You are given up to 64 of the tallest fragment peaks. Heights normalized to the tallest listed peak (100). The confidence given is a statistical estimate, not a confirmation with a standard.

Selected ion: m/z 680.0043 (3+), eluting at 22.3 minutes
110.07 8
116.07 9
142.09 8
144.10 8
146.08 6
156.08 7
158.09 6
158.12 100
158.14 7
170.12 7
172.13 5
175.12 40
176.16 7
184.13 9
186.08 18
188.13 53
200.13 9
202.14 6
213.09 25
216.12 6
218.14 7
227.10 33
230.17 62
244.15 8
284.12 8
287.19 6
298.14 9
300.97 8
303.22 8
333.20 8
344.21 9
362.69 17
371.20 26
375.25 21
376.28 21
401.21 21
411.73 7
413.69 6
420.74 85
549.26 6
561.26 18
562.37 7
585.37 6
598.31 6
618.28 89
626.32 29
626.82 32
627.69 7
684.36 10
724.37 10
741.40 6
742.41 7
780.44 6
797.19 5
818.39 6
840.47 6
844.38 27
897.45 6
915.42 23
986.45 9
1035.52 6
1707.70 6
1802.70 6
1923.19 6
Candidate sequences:
- (tmt)-GGC(cam)GGPEAAPDVPSRPER - very high, 99%
Formula: C81[13C]4H137N26[15N]O29S | Calculated mass: 2036.9901 Da | Precursor mass error: +0.5 ppm | Protein match: Wilms tumor protein 1-interacting protein (Wtip, Q7TQJ8) | Location: 53-70 | Order not shown by the fragments: C3-G4, P6-E7, P10-D11, P13-R15, P16-E17
Explained peaks:
y1-NH3	158.09
y1	175.12
intact tag	230.17
int GPE	284.12
b1	287.19
int PEA	298.14
b2	344.21
y6-NH3^2+	362.69
y6^2+	371.20
y3	401.21
y7-H2O^2+	411.73
y7^2+	420.74
b4	561.26
b5	618.28
y6-NH3	724.37
y6	741.40
y7	840.47
b7	844.38
b8	915.42
b9	986.45
y9-NH3	1035.52

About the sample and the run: Taxon: Mus musculus. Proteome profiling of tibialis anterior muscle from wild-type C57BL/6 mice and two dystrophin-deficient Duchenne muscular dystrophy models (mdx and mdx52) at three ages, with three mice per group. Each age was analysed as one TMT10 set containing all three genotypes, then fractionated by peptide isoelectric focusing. The sample: strain: C57BL/6 background; material: tibialis anterior muscle; health: mixed: healthy and Duchenne muscular dystrophy models; multiplexed genotypes: wild type, mdx, mdx52 (3 mice each); fraction: IEF fraction 58. Cleaved with trypsin. Fragmentation: HCD; instrument: Q Exactive.